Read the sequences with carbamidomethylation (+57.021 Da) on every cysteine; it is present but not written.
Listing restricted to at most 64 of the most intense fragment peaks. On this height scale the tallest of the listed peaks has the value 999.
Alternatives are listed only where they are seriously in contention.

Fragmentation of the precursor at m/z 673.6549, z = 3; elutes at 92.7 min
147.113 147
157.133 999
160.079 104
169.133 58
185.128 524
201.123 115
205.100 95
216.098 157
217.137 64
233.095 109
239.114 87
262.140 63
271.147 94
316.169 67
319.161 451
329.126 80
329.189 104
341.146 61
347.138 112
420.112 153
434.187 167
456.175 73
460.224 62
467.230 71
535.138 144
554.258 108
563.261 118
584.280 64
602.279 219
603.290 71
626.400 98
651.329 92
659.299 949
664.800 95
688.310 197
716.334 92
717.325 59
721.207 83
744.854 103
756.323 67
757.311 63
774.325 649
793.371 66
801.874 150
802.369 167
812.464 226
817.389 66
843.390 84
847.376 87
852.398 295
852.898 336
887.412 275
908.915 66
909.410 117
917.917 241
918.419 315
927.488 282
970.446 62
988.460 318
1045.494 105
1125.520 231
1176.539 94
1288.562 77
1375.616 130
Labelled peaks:
y1 147.113
y2 262.140
y3 319.161
y4 434.187
y6 602.279
y7 659.299
y8 774.325
y9 887.412
y10 988.460
y11 1125.520
y11^2 563.261
y13 1375.616
y13^2 688.310
y14^2 744.854
y15^2 801.874
y16^2 852.398
y17^2 917.917
b2 185.128
b3 316.169
y8-18 756.323
y10-18 970.446
y11-18^2 554.258
y16-18^2 843.390
y17-18^2 908.915
y17-17^2 909.410
a2 157.133
LS internal 201.123
MT-28 internal 205.100
TN internal 216.098
MT internal 233.095
HT internal 239.114
MTN-18 internal 329.126
N[Deamidated]GPA internal 341.146
MTN internal 347.138
PADGD internal 456.175
LMTN internal 460.224
y15^2 13C 802.369
y16^2 13C 852.898
y17^2 13C 918.419
Potential peptides:
- ALMTNLSYHTLN[Deamidated]GPADGDK (99%)
PTMs: deamidation on N12
Calculated monoisotopic mass: 2017.9415 Da
Explained intensity: 77%
Bonds covered: 15 of 18
Protein: Porin (Bd0459, Q6MQK7)
Species: Bdellovibrio bacteriovorus
Observed mass: 2017.943 Da
Order taken from the database: A1-L2, S7-Y8, P14-A15

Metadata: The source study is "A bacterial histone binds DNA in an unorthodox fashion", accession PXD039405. The proteins underwent trypsin digestion. Peptide fragmentation: HCD.